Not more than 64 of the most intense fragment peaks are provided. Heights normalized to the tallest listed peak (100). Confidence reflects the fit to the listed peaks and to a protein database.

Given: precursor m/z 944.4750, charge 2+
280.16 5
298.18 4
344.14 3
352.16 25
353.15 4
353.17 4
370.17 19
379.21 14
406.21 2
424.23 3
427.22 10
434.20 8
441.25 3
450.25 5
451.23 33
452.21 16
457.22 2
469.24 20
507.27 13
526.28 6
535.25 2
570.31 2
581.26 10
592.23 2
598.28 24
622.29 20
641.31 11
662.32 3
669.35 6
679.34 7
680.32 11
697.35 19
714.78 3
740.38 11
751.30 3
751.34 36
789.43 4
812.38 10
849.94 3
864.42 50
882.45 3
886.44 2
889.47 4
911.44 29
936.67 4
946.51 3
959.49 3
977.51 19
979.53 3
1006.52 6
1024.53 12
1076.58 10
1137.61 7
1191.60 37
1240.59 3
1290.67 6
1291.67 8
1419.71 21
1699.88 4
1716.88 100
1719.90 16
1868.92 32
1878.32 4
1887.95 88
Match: GNPTVEVDVILEDGAFGR
ID confidence: 0.99
Modified residues: none | Theoretical neutral mass: 1886.9374 Da | Mass error: -1.0 ppm | Explained intensity: 84% | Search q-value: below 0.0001 | Protein: Enolase (eno, B8GW68) | Measured neutral mass: 1886.935 Da | Residues whose order the peaks leave open: G1-N2, P3-T4, F16-R18
Peak labels: y16+ = 1716.88 | precursor+ = 1887.95 | y8+ = 864.42 | y11+ = 1191.60 | y7+ = 751.34 | b5-H2O+ = 451.23 | b9+ = 911.44 | b4-H2O+ = 352.16 | b6+ = 598.28 | y13+ = 1419.71 | b5+ = 469.24 | y6+ = 622.29 | b7+ = 697.35 | y9+ = 977.51 | b4+ = 370.17 | b5-NH3+ = 452.21 | y3+ = 379.21 | y5+ = 507.27 | b10+ = 1024.53 | b7-NH3+ = 680.32 | internal-PTVEVD = 641.31 | y10+ = 1076.58 | b8+ = 812.38 | b6-NH3+ = 581.26 | internal-PTVE = 427.22 | y12+ isotope = 1291.67 | b7-H2O+ = 679.34 | b11+ = 1137.61 | y12+ = 1290.67 | b10-H2O+ = 1006.52 | internal-PTVEV = 526.28 | y4+ = 450.25 | internal-PTV-H2O = 280.16 | b4-NH3+ = 353.15 | internal-PTV = 298.18 | y9-H2O+ = 959.49 | a5+ = 441.25 | y16-H2O++ = 849.94 | internal-EVD = 344.14

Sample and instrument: The sample derives from Caulobacter vibrioides NA1000. Experimental condition: strain: NA1000; material: whole cells. Protease: trypsin. The instrument was timsTOF Pro.